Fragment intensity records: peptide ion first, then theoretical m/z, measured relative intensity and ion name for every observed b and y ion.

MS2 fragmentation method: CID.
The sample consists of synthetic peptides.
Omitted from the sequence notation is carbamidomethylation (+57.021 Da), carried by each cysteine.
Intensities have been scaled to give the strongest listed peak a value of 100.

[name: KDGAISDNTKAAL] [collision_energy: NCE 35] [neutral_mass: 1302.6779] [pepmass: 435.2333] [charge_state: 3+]
m/e  Relative intensity  ion
132.10  13  y1
201.64  2  y4++
203.14  9  y2
243.14  11  b5++
244.13  4  b2
286.66  11  b6++
301.15  9  b3
309.18  11  y6++
344.17  13  b7++
366.70  11  y7++
372.19  11  b4
401.19  42  b8++
402.27  20  y4
410.21  22  y8++
451.71  9  b9++
466.76  4  y9++
485.27  44  b5
502.27  2  y10++
503.32  16  y5
515.76  4  b10++
530.79  9  y11++
551.28  20  b11++
572.30  18  b6
586.80  100  b12++
617.36  16  y6
687.33  11  b7
732.39  2  y7
801.37  7  b8
$$$$

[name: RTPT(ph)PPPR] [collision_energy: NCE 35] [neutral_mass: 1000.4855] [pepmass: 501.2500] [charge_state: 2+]
m/e  Relative intensity  ion
175.12  2  y1
258.16  4  b2
272.17  2  y2
355.21  1  b3
369.22  2  y3
423.20  3  y7++
466.28  100  y4
536.22  8  b4
744.34  5  y6
827.38  3  b7
$$$$

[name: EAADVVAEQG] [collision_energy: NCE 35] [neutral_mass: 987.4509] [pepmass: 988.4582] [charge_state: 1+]
m/e  Relative intensity  ion
387.15  2  b4
404.18  1  y4
486.22  5  b5
503.25  7  y5
585.29  26  b6
602.31  2  y6
656.33  22  b7
717.34  2  y7
785.37  57  b8
788.38  2  y8
913.43  100  b9
$$$$

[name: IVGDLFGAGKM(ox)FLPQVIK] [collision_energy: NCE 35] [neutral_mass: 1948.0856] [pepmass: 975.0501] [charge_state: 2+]
m/e  Relative intensity  ion
359.27  8  y3
385.21  6  b4
487.32  9  y4
498.29  4  b5
560.33  1  y9++
584.38  100  y5
624.36  2  y11++
626.82  2  b12++
645.36  10  b6
652.87  4  y12++
683.37  12  b13++
697.46  15  y6
702.38  5  b7
726.41  16  y13++
731.89  3  b14++
773.42  16  b8
782.95  55  y14++
795.92  7  b15++
830.44  6  b9
840.46  8  y15++
844.53  17  y7
845.46  26  b16++
868.97  44  y16++
902.00  16  b17++
918.51  13  y17++
958.54  17  b10
991.56  15  y8
1105.57  6  b11
1119.66  9  y9
1176.68  40  y10
1247.72  11  y11
1252.64  11  b12
1304.74  51  y12
1365.72  81  b13
1451.81  17  y13
1462.78  3  b14
1564.89  3  y14
1590.83  6  b15
1689.90  7  b16
1736.94  2  y16
1802.99  2  b17
$$$$

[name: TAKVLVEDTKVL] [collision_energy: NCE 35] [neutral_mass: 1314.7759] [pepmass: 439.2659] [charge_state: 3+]
m/e  Relative intensity  ion
132.10  6  y1
173.09  12  b2
230.66  4  y4++
231.17  8  y2
257.17  3  b5++
288.17  12  y5++
301.19  4  b3
306.71  61  b6++
352.69  31  y6++
359.27  13  y3
371.23  89  b7++
400.26  9  b4
402.23  23  y7++
428.74  16  b8++
458.77  2  y8++
460.31  24  y4
479.27  7  b9++
508.31  2  y9++
513.34  47  b5
543.31  15  b10++
572.35  97  y10++
575.34  100  y5
592.85  73  b11++
607.87  18  y11++
612.41  63  b6
704.38  61  y6
741.45  7  b7
803.45  2  y7
$$$$

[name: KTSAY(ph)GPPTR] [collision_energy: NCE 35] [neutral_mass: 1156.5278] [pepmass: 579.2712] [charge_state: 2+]
m/e  Relative intensity  ion
175.12  3  y1
230.15  15  b2
276.17  2  y2
317.18  2  b3
373.22  4  y3
388.22  3  b4
421.18  3  y7++
464.70  6  y8++
470.27  31  y4
492.22  1  b9++
515.22  17  y9++
527.29  45  y5
631.25  13  b5
688.27  12  b6
770.32  26  y6
785.32  3  b7
841.36  30  y7
882.38  1  b8
928.39  100  y8
983.42  5  b9
1029.44  75  y9
$$$$

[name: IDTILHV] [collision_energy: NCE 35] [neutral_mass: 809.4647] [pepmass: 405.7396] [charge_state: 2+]
m/e  Relative intensity  ion
229.12  48  b2
255.15  6  y2
330.17  6  b3
347.20  6  b6++
368.23  24  y3
443.25  3  b4
481.31  12  y4
582.36  100  y5
693.39  6  b6
697.39  24  y6
$$$$

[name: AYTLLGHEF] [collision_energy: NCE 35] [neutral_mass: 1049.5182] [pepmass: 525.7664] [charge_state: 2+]
m/e  Relative intensity  ion
166.09  3  y1
235.11  20  b2
295.13  3  y2
336.16  21  b3
358.19  7  y6++
408.72  13  y7++
432.19  18  y3
443.23  2  b8++
449.24  15  b4
489.21  100  y4
490.25  23  y8++
562.32  47  b5
602.29  46  y5
619.34  4  b6
715.38  28  y6
756.40  6  b7
816.43  56  y7
885.45  9  b8
$$$$